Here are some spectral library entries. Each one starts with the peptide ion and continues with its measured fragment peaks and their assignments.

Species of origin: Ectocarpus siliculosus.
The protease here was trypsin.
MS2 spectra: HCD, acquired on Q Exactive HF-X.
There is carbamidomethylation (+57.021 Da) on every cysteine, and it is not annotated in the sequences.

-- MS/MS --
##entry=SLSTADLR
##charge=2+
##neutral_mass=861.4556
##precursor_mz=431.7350
idx  peak_mz  Relative %  label
1  60.045  4  a1
2  70.066  10
3  72.082  13
4  73.048  4
5  74.061  7  Imm-T
6  84.045  3
7  84.082  9
8  86.097  38  Imm-L/I
9  87.056  4
10  91.058  4
11  98.985  7
12  101.071  3
13  110.072  6
14  116.071  2
15  120.081  13
16  129.067  2
17  129.103  15
18  130.087  4
19  131.082  3
20  136.076  8
21  141.102  2
22  143.082  2
23  143.118  2
24  147.113  10
25  149.045  3
26  158.093  2  y1-NH3
27  159.077  5
28  161.093  2  int. ST-CO
29  167.056  3
30  171.113  2
31  173.094  4  int. TA
32  173.129  100  a2
33  175.119  12  y1
34  177.103  3
35  185.166  2
36  189.087  2  int. ST
37  199.181  5
38  201.124  26  b2
39  208.954  4
40  221.129  17
41  226.119  2
42  244.131  2
43  249.123  2
44  262.141  3
45  271.178  2  y2-NH3
46  275.208  5
47  288.203  34  y2
48  289.162  2
49  322.673  2  y6-H2O++
50  343.016  7
51  359.028  3
52  360.029  3
53  361.027  22
54  393.722  4
55  403.230  3  y3
56  474.268  6  y4
57  520.277  2
58  575.317  7  y5
59  621.326  2
60  626.326  3
61  634.309  2
62  635.306  3
63  662.347  30  y6
64  786.436  2
Probability: 99%

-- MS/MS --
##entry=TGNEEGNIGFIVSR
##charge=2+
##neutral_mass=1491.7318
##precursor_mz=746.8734
idx  peak_mz  Relative %  label
1  110.072  12
2  120.081  24  Imm-F
3  129.102  36
4  130.087  17
5  133.043  27
6  136.076  28
7  147.113  37
8  159.077  14  b2
9  159.092  11
10  169.097  10
11  175.119  29  y1
12  176.020  16
13  210.025  25
14  242.151  13
15  244.092  13
16  254.161  9
17  260.199  14
18  262.152  26  y2
19  268.166  11
20  273.119  21  b3
21  289.097  14
22  300.156  18
23  333.193  14
24  334.195  15
25  361.220  26  y3
26  369.188  19
27  402.164  14  b4
28  418.212  10
29  418.702  15
30  450.175  11
31  467.229  100
32  474.305  19  y4
33  475.234  16
34  516.255  18
35  519.297  10
36  576.281  15
37  585.279  12
38  613.237  15
39  614.247  15
40  615.241  10
41  616.266  16
42  678.394  74  y6
43  714.310  9
44  739.346  10
45  791.481  20  y7
46  817.406  13
47  828.274  11
48  836.398  32
49  859.386  11
50  860.386  19
51  905.524  11  y8
52  933.452  41
53  941.367  12
54  961.433  13
55  962.564  46
56  975.418  30
57  1042.414  12
58  1070.410  41
59  1090.493  14
60  1091.588  27  y10
61  1106.455  9
62  1220.625  10  y11
63  1234.517  18
64  1250.513  10
Probability: 99%

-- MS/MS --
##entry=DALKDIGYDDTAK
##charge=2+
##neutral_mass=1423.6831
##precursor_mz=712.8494
idx  peak_mz  Relative %  label
1  110.072  13
2  120.081  7
3  129.103  100  y1-H2O
4  130.087  16  y1-NH3
5  133.043  11
6  136.076  11  Imm-Y
7  147.113  35  y1
8  155.118  6
9  159.077  9  a2
10  175.120  15
11  183.113  9
12  187.072  20  b2
13  201.123  5  y2-NH3
14  204.134  6
15  218.150  11  y2
16  226.119  8
17  234.145  20
18  242.186  11
19  246.127  96
20  274.122  31
21  300.156  8  b3
22  319.198  14  y3
23  330.112  26
24  345.178  5
25  357.213  6  int. LKD
26  363.187  7
27  375.171  17
28  434.225  12  y4
29  440.195  5
30  458.208  8
31  478.214  6
32  525.267  6  b5-H2O
33  543.278  17  b5
34  545.346  5
35  549.253  6  y5
36  563.275  22  y10++
37  575.784  12
38  607.257  7
39  619.819  8  y11++
40  632.327  6
41  648.300  17
42  655.340  6  y12++
43  656.364  11  b6
44  671.367  10
45  673.389  6
46  694.311  5  y6-H2O
47  694.825  6
48  695.312  6
49  703.358  18
50  703.842  26  prec-H2O++
51  735.350  6
52  769.337  32  y7
53  836.463  15
54  849.396  17
55  882.422  20  y8
56  948.464  13
57  964.522  8
58  979.441  5  y9-H2O
59  997.446  41  y9
60  1049.511  16
61  1077.610  5
62  1125.546  16  y10
63  1150.558  35
64  1190.544  5
Probability: 99%

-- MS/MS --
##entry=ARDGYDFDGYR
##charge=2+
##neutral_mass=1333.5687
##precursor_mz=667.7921
idx  peak_mz  Relative %  label
1  101.071  7
2  102.055  6
3  110.072  14
4  112.087  7  Imm-R-NH3
5  120.081  15  Imm-F
6  129.103  32
7  130.087  9
8  133.061  5
9  136.076  34  Imm-Y
10  147.059  6
11  147.113  14
12  158.092  12  y1-NH3
13  159.077  6
14  167.055  6
15  169.097  6
16  173.092  5
17  175.119  45  y1
18  186.088  6
19  186.124  5
20  187.144  19
21  193.098  5
22  201.087  5
23  210.025  10
24  211.120  22  b2-NH3
25  215.139  7
26  216.099  8
27  221.087  5
28  225.043  9
29  225.123  6
30  228.148  10  b2
31  239.096  8
32  244.166  5
33  246.157  11
34  285.009  5
35  321.156  5  y2-NH3
36  338.184  11  y2
37  341.021  6
38  343.173  13  b3
39  355.070  13
40  359.029  47
41  378.179  6  y3-NH3
42  383.167  5  b4-NH3
43  395.204  100  y3
44  429.090  10
45  578.284  5
46  623.759  7  y10-NH3++
47  649.323  6
48  650.280  7
49  650.773  6
50  657.299  36  y5
51  658.787  9  prec-H2O++
52  659.285  13  prec-NH3++
53  670.812  5
54  678.286  39  b6
55  679.280  10
56  700.317  7
57  772.329  7  y6
58  805.419  5
59  935.396  5  y7
60  940.379  56  b8
61  992.415  17  y8
62  997.399  12  b9
63  1107.440  18  y9
64  1132.457  6
Probability: 99%